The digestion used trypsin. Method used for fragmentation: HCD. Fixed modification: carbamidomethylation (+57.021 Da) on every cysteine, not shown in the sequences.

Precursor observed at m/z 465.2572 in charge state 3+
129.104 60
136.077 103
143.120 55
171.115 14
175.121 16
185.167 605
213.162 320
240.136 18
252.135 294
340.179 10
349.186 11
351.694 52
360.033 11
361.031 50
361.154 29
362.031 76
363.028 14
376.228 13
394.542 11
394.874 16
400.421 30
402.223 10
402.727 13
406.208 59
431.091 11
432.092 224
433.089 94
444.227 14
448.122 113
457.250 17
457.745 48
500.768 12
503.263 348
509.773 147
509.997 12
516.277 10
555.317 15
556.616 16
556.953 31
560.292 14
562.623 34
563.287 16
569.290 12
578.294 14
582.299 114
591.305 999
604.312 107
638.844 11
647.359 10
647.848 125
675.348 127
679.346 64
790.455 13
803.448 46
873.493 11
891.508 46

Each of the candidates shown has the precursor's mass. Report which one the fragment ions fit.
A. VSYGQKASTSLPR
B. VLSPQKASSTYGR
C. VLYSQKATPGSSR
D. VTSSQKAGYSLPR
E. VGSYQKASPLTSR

C (VLYSQKATPGSSR). b and y ion matches: 2 for A, 4 for B, 15 for C, 4 for D and 3 for E.

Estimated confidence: 0.99
Matched peaks: 136.077 Imm-Y | 175.121 y1 | 185.167 a2 | 213.162 b2 | 252.135 y5(2+) | 349.186 y3 | 351.694 b6-NH3(2+) | 376.228 b3 | 394.542 y11(3+) | 402.223 y8(2+) | 406.208 y4 | 457.250 y9-H2O(2+) | 457.745 y9-NH3(2+) | 500.768 y10-H2O(2+) | 503.263 y5 | 509.773 y10(2+) | 582.299 y11-H2O(2+) | 591.305 y11(2+) | 604.312 y6 | 638.844 y12-H2O(2+) | 647.848 y12(2+) | 675.348 y7 | 790.455 b7 | 803.448 y8 | 873.493 b8-H2O | 891.508 b8